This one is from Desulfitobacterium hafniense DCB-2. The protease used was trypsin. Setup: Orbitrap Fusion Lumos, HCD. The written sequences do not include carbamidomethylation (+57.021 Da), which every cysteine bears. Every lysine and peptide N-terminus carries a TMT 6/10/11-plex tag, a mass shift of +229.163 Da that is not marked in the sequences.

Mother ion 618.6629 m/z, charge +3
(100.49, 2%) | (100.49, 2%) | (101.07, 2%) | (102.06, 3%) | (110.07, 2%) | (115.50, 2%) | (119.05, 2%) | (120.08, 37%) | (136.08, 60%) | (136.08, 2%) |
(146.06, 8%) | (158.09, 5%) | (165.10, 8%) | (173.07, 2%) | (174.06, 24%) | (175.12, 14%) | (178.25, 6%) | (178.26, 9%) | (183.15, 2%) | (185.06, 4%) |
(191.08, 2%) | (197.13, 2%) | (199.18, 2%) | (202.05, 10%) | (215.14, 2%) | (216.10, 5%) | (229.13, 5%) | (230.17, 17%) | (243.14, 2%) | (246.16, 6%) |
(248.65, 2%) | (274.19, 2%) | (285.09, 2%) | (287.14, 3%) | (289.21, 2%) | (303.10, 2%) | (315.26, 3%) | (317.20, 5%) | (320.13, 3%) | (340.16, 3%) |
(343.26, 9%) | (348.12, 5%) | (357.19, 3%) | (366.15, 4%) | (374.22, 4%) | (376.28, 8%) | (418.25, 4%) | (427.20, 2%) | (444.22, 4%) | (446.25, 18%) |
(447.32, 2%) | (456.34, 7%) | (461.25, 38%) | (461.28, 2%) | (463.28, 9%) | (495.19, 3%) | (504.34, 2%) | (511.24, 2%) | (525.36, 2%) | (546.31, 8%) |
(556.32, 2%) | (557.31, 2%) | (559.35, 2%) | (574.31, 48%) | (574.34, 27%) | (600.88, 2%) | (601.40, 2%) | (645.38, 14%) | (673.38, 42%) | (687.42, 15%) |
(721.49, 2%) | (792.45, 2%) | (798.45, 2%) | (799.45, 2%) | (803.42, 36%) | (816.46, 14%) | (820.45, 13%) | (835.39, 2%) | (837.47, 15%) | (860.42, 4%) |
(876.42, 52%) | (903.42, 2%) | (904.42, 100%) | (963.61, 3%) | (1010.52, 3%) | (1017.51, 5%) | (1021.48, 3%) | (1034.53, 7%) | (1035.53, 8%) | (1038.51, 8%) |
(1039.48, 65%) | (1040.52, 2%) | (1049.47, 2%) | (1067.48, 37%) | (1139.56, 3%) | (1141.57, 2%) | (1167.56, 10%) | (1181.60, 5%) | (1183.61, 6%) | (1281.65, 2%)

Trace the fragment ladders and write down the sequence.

Precursor (3+) at m/z 618.6629: neutral mass 1852.967 Da.

y series, C-terminal end first, starting from the mass of water plus a proton (19.018):
y1 175.12: +156.10 = R
y2 246.16: +71.04 = A
y3 374.22: +128.06 = Q
y4 461.25: +87.03 = S
y5 574.34: +113.09 = L/I
y6 687.42: +113.08 = L/I
y7 816.46: +129.04 = E
y? 1034.53: +218.07 = a mass that would fit A + M(+15.99), or M + S
y? 1181.60: +147.07 = F
Beyond the last y ion, up to the whole peptide (MH+): 672.37 = a stretch that the mass alone does not identify

The b series goes from the N-terminus, and its starting value is a proton (1.007):
b1 317.20: +316.19 = S with the terminal +229.16
b2 446.25: +129.05 = E
b3 574.31: +128.06 = Q
b4 673.38: +99.07 = V
b5 820.45: +147.07 = F
b? 1038.51: +218.06 = a mass that would fit A + M(+15.99), or M + S
b? 1167.56: +129.05 = E

Putting the steps together: SEQVF(218.06 Da)ELLSQAR. This is not a full sequence. Mass does not tell L from I, so L stands for either.

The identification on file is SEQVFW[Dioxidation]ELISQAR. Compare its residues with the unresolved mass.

218.06: W[Dioxidation], 218.069 by calculation
Calculated mass 1852.952 Da; observed 1852.967 Da.

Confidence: probable
Fragment assignments: 101.07 -> immonium Q | 102.06 -> immonium E | 120.08 -> immonium F | 158.09 -> y1-NH3 | 175.12 -> y1 | 229.13 -> y2-NH3 | 230.17 -> intact tag | 246.16 -> y2 | 287.14 -> internal SQA | 289.21 -> a1 | 317.20 -> b1 | 357.19 -> y3-NH3 | 374.22 -> y3 | 418.25 -> a2 | 444.22 -> y4-NH3 | 446.25 -> b2 | 461.25 -> y4 | 495.19 -> internal FW[Dioxidation]E | 546.31 -> a3 | 556.32 -> y5-H2O | 557.31 -> y5-NH3 | 574.31 -> b3 | 574.34 -> y5 | 645.38 -> a4 | 673.38 -> b4 | 687.42 -> y6 | 792.45 -> a5 | 798.45 -> y7-H2O | 803.42 -> b5-NH3 | 816.46 -> y7 | 820.45 -> b5 | 1010.52 -> a6 | 1017.51 -> y8-NH3 | 1034.53 -> y8 | 1035.53 -> y8 M+1 | 1038.51 -> b6 | 1139.56 -> a7 | 1167.56 -> b7 | 1181.60 -> y9